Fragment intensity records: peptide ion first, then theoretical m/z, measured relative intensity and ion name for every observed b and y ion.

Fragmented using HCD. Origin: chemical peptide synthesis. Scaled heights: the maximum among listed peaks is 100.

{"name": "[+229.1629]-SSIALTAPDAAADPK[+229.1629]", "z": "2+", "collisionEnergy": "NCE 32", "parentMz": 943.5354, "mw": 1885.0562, "peaks": {"473.328": [100, "y2"],"588.355": [18, "y3"],"802.487": [14, "b6"],"701.440": [13, "b5"],"873.524": [12, "b7"],"1413.742": [11, "b13"],"517.318": [9, "b3"],"1013.547": [7, "y8"],"404.234": [5, "b2"],"801.467": [4, "y6"],"1085.604": [4, "b9"],"317.202": [3, "b1"],"376.276": [3, "y1"],"1084.584": [3, "y9"],"1185.631": [3, "y10"],"659.393": [2, "y4"],"1298.715": [2, "y11"],"730.430": [1, "y5"],"1156.641": [1, "b10"],"1227.678": [1, "b11"],"1369.752": [1, "y12"]}}

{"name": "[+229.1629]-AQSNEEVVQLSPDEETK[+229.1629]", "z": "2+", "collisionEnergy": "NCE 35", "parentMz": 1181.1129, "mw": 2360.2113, "peaks": {"947.488": [100, "y6"],"987.494": [82, "b7"],"1034.520": [81, "y7"],"888.426": [75, "b6"],"1086.563": [67, "b8"],"1214.621": [54, "b9"],"735.409": [51, "y4"],"477.323": [43, "y2"],"1327.706": [40, "b10"],"1147.604": [38, "y8"],"376.276": [36, "y1"],"1374.731": [36, "y10"],"759.383": [35, "b5"],"1275.663": [31, "y9"],"429.266": [29, "b2"],"301.207": [26, "b1"],"1414.738": [25, "b11"],"606.366": [24, "y3"],"630.341": [15, "b4"],"516.298": [14, "b3"],"1473.800": [11, "y11"],"1602.842": [6, "y12"],"1626.817": [6, "b13"],"850.436": [5, "y5"]}}

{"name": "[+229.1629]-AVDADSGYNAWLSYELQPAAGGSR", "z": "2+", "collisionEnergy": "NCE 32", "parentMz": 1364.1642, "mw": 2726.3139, "peaks": {"615.321": [100, "y7"],"515.303": [98, "b3"],"701.367": [85, "b5"],"301.207": [35, "b1"],"400.276": [28, "b2"],"1193.564": [26, "b10"],"1235.601": [22, "y12"],"743.379": [21, "y8"],"856.464": [21, "y9"],"586.340": [20, "b4"],"376.194": [19, "y4"],"1122.526": [19, "b9"],"1008.484": [18, "b8"],"1348.686": [16, "y13"],"845.420": [15, "b7"],"447.231": [14, "y5"],"985.506": [13, "y10"],"1379.643": [11, "b11"],"788.399": [10, "b6"],"175.119": [7, "y1"],"1148.569": [7, "y11"],"1534.765": [6, "y14"],"1492.727": [5, "b12"]}}

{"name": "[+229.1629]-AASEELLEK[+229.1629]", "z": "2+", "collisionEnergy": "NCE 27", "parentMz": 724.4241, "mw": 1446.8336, "peaks": {"376.276": [100, "y1"],"717.362": [67, "b5"],"1072.572": [67, "b8"],"1147.641": [61, "y8"],"505.318": [60, "y2"],"731.486": [59, "y4"],"301.207": [56, "b1"],"943.530": [54, "b7"],"830.446": [51, "b6"],"1076.604": [45, "y7"],"588.319": [43, "b4"],"618.402": [39, "y3"],"860.529": [38, "y5"],"372.244": [36, "b2"],"459.276": [26, "b3"],"989.572": [25, "y6"]}}

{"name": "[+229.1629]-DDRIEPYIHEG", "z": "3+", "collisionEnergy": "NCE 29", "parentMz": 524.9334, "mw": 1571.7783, "peaks": {"616.325": [100, "b3"],"559.788": [35, "b7 2+"],"684.859": [19, "b9 2+"],"429.730": [15, "b5 2+"],"342.141": [14, "y3"],"345.197": [14, "b1"],"614.801": [7, "y10 2+"],"205.082": [4, "y2"],"715.341": [4, "y6"],"308.666": [3, "b3 2+"],"460.224": [3, "b2"],"478.256": [3, "b6 2+"],"1231.652": [3, "b8"],"358.174": [2, "y6 2+"],"557.288": [2, "y9 2+"],"1118.568": [2, "b7"],"365.208": [1, "b4 2+"],"455.225": [1, "y4"]}}

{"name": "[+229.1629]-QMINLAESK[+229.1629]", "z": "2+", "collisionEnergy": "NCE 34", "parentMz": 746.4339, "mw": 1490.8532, "peaks": {"358.229": [100, "b1"],"489.269": [95, "b2"],"890.514": [91, "y6"],"716.396": [84, "b4"],"663.387": [77, "y4"],"1134.639": [77, "y8"],"602.353": [69, "b3"],"463.308": [62, "y2"],"900.517": [54, "b6"],"376.276": [53, "y1"],"829.480": [53, "b5"],"1003.599": [47, "y7"],"1029.560": [47, "b7"],"592.350": [42, "y3"],"776.472": [30, "y5"],"1116.592": [8, "b8"]}}

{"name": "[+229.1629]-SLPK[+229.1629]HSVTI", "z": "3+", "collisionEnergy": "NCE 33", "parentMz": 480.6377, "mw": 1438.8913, "peaks": {"442.802": [100, "b4 2+"],"511.332": [56, "b5 2+"],"554.848": [41, "b6 2+"],"233.150": [28, "y2"],"604.382": [25, "b7 2+"],"132.102": [24, "y1"],"430.286": [7, "b2"],"654.906": [7, "b8 2+"],"317.202": [3, "b1"],"556.309": [3, "y5"]}}

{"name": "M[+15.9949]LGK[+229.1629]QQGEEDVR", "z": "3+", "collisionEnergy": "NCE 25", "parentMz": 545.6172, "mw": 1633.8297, "peaks": {"687.862": [100, "y10 2+"],"274.187": [99, "y2"],"681.332": [79, "b10 2+"],"704.321": [70, "y6"],"466.265": [33, "b6 2+"],"832.380": [26, "y7"],"338.207": [25, "b4 2+"],"402.236": [23, "b5 2+"],"261.127": [18, "b2"],"960.438": [17, "y8"],"518.257": [13, "y4"],"659.352": [11, "y9 2+"],"675.406": [10, "b4"],"744.404": [9, "y11 2+"],"647.299": [8, "y5"],"175.119": [7, "y1"],"480.723": [6, "y8 2+"],"559.297": [6, "b8 2+"],"389.214": [5, "y3"],"494.776": [4, "b7 2+"],"318.148": [3, "b3"],"416.693": [3, "y7 2+"],"623.819": [3, "b9 2+"],"803.465": [3, "b5"]}}

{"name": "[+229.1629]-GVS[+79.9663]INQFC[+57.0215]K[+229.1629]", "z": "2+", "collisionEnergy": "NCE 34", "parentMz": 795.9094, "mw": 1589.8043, "peaks": {"287.192": [100, "b1"],"386.260": [87, "b2"],"536.306": [85, "y2"],"376.276": [83, "y1"],"683.375": [59, "y3"],"925.476": [43, "y5"],"811.433": [40, "y4"],"1038.560": [19, "y6"],"908.444": [13, "b6"],"780.385": [4, "b5"],"553.258": [2, "b3"]}}

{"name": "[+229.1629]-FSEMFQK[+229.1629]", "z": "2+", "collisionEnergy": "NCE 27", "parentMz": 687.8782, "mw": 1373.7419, "peaks": {"651.403": [100, "y3"],"377.239": [98, "b1"],"593.313": [93, "b3"],"376.276": [87, "y1"],"998.518": [82, "y6"],"782.443": [73, "y4"],"999.481": [69, "b6"],"504.334": [68, "y2"],"724.354": [55, "b4"],"871.422": [41, "b5"],"464.271": [36, "b2"],"911.486": [30, "y5"]}}

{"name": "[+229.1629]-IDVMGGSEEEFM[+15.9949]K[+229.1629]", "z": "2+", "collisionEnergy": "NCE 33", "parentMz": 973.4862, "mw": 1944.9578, "peaks": {"458.281": [100, "b2"],"557.350": [39, "b3"],"376.276": [32, "y1"],"688.390": [30, "b4"],"343.254": [27, "b1"],"1276.593": [25, "b10"],"1147.550": [18, "b9"],"745.412": [14, "b5"],"1018.508": [14, "b8"],"802.433": [10, "b6"],"1423.661": [10, "b11"],"523.311": [8, "y2"],"889.465": [8, "b7"],"1258.582": [7, "y9"],"1389.623": [4, "y10"],"670.380": [3, "y3"],"1603.718": [3, "y12"]}}

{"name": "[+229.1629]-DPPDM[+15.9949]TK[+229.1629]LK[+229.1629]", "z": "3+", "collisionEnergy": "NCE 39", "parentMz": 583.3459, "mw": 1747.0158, "peaks": {"345.197": [100, "b1"],"423.812": [34, "y3 2+"],"702.420": [16, "y8 2+"],"654.330": [15, "b4"],"376.276": [11, "y1"],"547.854": [8, "y5 2+"],"474.336": [7, "y4 2+"],"489.360": [7, "y2"],"442.250": [5, "b2"],"653.894": [2, "y7 2+"]}}